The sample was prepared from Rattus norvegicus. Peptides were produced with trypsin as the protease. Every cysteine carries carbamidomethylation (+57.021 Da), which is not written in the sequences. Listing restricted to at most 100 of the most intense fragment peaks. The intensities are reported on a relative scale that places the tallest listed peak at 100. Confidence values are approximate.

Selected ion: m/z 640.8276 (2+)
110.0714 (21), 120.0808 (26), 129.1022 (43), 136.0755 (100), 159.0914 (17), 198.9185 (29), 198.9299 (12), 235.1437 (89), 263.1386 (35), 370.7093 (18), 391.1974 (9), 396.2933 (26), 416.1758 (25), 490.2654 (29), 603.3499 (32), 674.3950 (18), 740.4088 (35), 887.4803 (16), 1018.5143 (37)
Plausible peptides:
#1 YVMFHLVN(-nh3)FK (confidence 70%)
#2 another sequence or form (confidence 30%)
Neutral mass: 1279.641 Da
Peaks accounted for:
  110.07 imm(H)
  120.08 imm(F)
  129.10 y1-H2O
  136.08 imm(Y)
  235.14 a2
  263.14 b2
  370.71 y6 2+
  391.20 y3
  416.18 int(MFH)
  490.27 y4
  603.35 y5
  740.41 y6
  887.48 y7
  1018.51 y8